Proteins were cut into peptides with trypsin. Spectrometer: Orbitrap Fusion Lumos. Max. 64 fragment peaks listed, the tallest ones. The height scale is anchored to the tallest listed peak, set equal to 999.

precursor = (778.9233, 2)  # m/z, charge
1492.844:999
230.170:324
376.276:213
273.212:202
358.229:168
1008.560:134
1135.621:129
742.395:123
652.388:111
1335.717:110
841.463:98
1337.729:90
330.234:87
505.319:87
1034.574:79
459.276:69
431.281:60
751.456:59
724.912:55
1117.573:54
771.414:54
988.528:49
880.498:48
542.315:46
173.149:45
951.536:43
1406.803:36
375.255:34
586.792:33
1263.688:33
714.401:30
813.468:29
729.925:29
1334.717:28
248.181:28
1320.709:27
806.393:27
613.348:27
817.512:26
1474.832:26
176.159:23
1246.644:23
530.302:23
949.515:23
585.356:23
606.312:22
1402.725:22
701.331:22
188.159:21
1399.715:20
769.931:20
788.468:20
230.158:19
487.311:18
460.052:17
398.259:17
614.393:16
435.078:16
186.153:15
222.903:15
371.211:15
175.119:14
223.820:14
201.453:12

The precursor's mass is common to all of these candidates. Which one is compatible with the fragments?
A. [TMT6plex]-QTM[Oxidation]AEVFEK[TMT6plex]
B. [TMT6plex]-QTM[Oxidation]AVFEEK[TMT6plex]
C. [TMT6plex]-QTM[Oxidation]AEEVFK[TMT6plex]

A, i.e. [TMT6plex]-QTM[Oxidation]AEVFEK[TMT6plex]. Compare the matched b and y ions: 10 for A, 7 for B and 8 for C.

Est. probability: 0.99
Assigned peaks: 230.170: intact tag | 330.234: a1+ | 358.229: b1+ | 376.276: y1+ | 431.281: a2+ | 459.276: b2+ | 487.311: y2-H2O+ | 505.319: y2+ | 542.315: b3-CH4SO+ | 606.312: b3+ | 613.348: b4-CH4SO+ | 652.388: y3+ | 742.395: b5-CH4SO+ | 751.456: y4+ | 806.393: b5+ | 841.463: b6-CH4SO+ | 880.498: y5+ | 951.536: y6+ | 988.528: b7-CH4SO+ | 1034.574: y7-CH4SO+ | 1117.573: b8-CH4SO+ | 1135.621: y8-CH4SO+